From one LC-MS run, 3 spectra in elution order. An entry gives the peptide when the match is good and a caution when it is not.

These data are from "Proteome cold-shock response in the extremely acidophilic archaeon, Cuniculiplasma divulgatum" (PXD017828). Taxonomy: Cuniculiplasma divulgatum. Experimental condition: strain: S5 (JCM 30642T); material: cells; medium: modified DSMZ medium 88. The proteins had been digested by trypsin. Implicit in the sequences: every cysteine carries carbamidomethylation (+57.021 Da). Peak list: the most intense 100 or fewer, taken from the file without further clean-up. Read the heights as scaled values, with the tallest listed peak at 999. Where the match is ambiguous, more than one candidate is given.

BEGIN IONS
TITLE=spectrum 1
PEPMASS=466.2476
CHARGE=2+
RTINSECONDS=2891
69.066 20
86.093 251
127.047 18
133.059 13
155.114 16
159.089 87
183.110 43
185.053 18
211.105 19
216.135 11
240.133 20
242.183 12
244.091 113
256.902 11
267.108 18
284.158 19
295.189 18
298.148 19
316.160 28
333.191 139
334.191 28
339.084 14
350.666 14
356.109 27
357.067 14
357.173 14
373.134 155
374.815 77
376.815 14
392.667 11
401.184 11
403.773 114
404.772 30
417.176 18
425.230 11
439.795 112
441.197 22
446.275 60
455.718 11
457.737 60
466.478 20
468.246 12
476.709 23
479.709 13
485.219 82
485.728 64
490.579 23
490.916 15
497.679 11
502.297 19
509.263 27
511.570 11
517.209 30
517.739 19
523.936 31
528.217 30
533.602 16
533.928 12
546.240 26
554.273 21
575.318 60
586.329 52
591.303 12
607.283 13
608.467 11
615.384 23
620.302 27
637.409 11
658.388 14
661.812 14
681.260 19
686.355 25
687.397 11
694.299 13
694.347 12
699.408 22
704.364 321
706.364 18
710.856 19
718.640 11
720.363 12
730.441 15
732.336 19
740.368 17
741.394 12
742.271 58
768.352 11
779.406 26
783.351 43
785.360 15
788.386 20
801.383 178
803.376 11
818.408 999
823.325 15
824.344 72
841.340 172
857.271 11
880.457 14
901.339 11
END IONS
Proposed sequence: INEEIWK
Estimated probability: 0.75
What each peak is: 159.089 -> imm. W, 211.105 -> b2-NH3, 244.091 -> int. NE, 316.160 -> y2-NH3, 333.191 -> y2, 334.191 -> y2 13C, 357.173 -> b3, 373.134 -> int. NEE, 401.184 -> y6-NH3^2, 446.275 -> y3, 457.737 -> precursor-NH3^2, 575.318 -> y4, 686.355 -> y5-H2O, 704.364 -> y5, 768.352 -> b6-NH3, 801.383 -> y6-NH3, 818.408 -> y6

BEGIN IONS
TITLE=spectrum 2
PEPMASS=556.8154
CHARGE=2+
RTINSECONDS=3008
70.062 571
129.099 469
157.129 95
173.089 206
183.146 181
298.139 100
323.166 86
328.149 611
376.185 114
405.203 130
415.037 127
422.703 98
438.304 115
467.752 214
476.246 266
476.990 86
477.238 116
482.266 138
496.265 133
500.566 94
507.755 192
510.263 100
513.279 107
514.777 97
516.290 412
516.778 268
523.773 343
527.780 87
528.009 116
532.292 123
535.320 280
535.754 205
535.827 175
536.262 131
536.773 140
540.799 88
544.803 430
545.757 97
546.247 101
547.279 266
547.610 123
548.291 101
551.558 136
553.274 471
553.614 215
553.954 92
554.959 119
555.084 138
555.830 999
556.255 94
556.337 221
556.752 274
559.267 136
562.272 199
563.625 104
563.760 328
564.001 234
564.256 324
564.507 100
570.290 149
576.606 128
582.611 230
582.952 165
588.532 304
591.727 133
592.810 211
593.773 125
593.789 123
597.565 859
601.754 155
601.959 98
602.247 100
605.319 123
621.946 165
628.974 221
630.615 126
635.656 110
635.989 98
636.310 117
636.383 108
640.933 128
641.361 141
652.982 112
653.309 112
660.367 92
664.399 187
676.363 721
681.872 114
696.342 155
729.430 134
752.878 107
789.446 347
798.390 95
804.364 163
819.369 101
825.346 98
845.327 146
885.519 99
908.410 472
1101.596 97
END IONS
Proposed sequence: KEKLPDPASK
Estimated probability: 0.45
What each peak is: nothing assigned

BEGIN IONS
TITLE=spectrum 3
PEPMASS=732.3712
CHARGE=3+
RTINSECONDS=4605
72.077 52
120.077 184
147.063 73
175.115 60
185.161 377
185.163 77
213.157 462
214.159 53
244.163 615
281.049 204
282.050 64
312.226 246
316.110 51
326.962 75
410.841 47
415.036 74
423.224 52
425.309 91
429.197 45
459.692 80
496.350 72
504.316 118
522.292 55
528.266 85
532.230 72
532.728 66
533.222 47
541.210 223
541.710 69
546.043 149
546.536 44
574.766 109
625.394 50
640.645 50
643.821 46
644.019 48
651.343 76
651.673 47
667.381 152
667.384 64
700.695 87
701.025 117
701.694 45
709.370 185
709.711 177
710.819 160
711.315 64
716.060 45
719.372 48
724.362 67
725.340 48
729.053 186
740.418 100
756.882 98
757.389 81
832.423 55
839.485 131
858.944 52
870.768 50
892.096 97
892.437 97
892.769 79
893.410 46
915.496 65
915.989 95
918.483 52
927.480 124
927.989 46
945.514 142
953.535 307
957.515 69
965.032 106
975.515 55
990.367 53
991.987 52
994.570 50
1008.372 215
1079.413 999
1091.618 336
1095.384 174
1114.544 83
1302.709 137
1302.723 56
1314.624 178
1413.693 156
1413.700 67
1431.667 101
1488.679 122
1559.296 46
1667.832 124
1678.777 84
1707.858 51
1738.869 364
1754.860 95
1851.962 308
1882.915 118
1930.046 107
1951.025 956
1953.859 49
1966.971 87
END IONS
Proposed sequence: no peptide assigned